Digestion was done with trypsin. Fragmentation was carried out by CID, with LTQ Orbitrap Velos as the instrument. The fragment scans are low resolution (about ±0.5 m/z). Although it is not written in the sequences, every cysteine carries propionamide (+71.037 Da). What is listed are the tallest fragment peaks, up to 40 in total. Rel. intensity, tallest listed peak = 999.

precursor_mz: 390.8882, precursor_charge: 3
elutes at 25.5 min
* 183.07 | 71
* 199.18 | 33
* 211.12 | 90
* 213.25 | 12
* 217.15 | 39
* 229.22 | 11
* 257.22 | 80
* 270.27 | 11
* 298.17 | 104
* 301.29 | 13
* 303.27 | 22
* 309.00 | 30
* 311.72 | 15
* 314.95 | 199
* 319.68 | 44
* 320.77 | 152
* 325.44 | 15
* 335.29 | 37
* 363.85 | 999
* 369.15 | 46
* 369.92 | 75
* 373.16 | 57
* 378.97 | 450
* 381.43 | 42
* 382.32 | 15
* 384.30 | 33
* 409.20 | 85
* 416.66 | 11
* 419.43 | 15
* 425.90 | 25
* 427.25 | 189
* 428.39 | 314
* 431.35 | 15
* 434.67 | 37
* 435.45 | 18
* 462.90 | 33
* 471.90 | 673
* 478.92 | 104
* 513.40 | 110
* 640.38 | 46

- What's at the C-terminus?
  Lysine, written K.

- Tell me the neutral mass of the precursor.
  The value is 1169.643 Da, the product of (m/z − 1.00728) and 3.

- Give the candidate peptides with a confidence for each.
  EVSEGRPIGVK
Probability correct: 0.99

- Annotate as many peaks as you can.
    211.12 b2-H2O
  257.22 y5 2+
  298.17 b3-H2O
  303.27 y3
  314.95 y9 3+
  320.77 b6-H2O 2+
  335.29 y6 2+
  363.85 y7 2+
  427.25 b4-H2O
  428.39 y8 2+
  434.67 b8 2+
  471.90 y9 2+
  513.40 y5
  640.38 b6-H2O